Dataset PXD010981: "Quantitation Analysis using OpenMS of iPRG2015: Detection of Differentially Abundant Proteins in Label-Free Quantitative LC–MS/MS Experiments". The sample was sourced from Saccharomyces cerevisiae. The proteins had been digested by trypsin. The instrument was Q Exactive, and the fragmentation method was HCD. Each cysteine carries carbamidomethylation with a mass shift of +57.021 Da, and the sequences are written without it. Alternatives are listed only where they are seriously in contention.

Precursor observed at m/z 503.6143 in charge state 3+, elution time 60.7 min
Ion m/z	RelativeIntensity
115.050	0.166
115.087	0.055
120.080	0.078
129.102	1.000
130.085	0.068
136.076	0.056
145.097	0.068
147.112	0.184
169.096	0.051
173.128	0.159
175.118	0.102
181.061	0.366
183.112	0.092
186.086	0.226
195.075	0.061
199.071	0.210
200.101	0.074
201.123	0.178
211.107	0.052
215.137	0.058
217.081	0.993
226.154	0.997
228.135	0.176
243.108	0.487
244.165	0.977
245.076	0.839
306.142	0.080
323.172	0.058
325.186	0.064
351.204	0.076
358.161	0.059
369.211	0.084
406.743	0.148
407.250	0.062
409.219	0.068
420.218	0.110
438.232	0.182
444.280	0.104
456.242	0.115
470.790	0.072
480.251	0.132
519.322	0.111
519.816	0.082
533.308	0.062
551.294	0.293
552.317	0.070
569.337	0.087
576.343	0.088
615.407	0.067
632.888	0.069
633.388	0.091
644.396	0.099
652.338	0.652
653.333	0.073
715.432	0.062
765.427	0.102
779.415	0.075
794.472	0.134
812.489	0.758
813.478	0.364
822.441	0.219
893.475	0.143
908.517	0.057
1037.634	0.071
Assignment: DELNPKPASLSIPK
How sure: 99%
Formula: C67H113N17O22; Error: -2.3 ppm; Backbone bonds with an ion: 10 of 13; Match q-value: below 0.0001; From protein: ADP-ribosylation factor guanine nucleotide-exchange factor SEC7 (SEC7, P11075); Protein positions: 1781-1794; Neutral mass: 1507.821 Da; Residues whose order the peaks leave open: D1-E2, S9-L10, S11-I12
What each peak is:
mz,ion
129.102,y1-H2O
130.085,y1-NH3
147.112,y1
217.081,a2
226.154,y2-H2O
244.165,y2
245.076,b2
325.186,int. LNP
358.161,b3
369.211,int. PASL
406.743,y8^2+
444.280,y4
456.242,int. PASLS
470.790,y9^2+
519.322,y10^2+
576.343,y11^2+
632.888,y12^2+
633.388,y12^2+ 13C
644.396,y6
715.432,y7
794.472,y8-H2O
812.489,y8
1037.634,y10